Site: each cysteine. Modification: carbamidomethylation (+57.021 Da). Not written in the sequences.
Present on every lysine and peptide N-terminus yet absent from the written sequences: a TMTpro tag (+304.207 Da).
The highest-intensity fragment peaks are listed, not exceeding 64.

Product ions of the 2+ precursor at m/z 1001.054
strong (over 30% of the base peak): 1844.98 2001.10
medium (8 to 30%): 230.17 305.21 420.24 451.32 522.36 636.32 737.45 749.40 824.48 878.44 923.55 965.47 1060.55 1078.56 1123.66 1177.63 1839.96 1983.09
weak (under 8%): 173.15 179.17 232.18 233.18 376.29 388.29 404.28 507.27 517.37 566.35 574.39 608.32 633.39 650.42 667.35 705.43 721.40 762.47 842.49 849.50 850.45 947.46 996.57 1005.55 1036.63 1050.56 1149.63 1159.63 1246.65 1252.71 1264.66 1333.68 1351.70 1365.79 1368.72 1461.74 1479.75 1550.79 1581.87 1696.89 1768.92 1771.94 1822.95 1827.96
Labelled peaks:
y1 +K	451.32
y2 +A	522.36
y3 +Q	650.42
y4 +S	737.45
y5 +S	824.48
y6 +V	923.55
y7 +L	1036.63
y8 +S	1123.66
y9 +E	1252.71
y10 +I	1365.79
y12 +SE	1581.87
b1 +D	420.24
b2 +S	507.27
b3 +E	636.32
b4 +I	749.40
b5 +E	878.44
b6 +S	965.47
b7 +L	1078.56
b8 +V	1177.63
b9 +S	1264.66
b10 +S	1351.70
b11 +Q	1479.75
b12 +A	1550.79
y3-NH3	633.39
b6-H2O	947.46
b7-H2O	1060.55
b9-H2O	1246.65
b10-H2O	1333.68
b11-H2O	1461.74
a3	608.32
a4	721.40
a5	850.45
a7	1050.56
a8	1149.63
prec	2001.10
cleaved tag	305.21
Suggested sequence: DSEIESLVSSQAK
Estimated confidence: firm
Modifications: only the fixed ones; Elemental formula: C73[13C]14H147N17[15N]4O31; Monoisotopic mass: 2000.0923 Da; Explained intensity: 74%; Cleavages seen: 12 of 12; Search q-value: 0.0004; Protein match: Xin actin-binding repeat-containing protein 1-like (LOC103065898, A0A9F5MTW9); Precursor neutral mass: 2000.093 Da; Residues the ladder does not order: none

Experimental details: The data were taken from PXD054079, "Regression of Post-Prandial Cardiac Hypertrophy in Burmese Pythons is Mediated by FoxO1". Organism: Python bivittatus. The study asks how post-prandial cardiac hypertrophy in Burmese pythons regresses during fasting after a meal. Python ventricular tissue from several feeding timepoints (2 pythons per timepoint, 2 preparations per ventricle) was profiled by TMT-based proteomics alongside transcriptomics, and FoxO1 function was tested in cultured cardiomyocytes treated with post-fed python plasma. Conditions of this sample: material: heart ventricle tissue; mixed: pooled feeding timepoints (TMT multiplex). The protease here was trypsin. The mass spectrometer was Q Exactive HF-X. These are deconvoluted peaks, so an ion of higher charge, the precursor included, can appear at its 1+ m/z.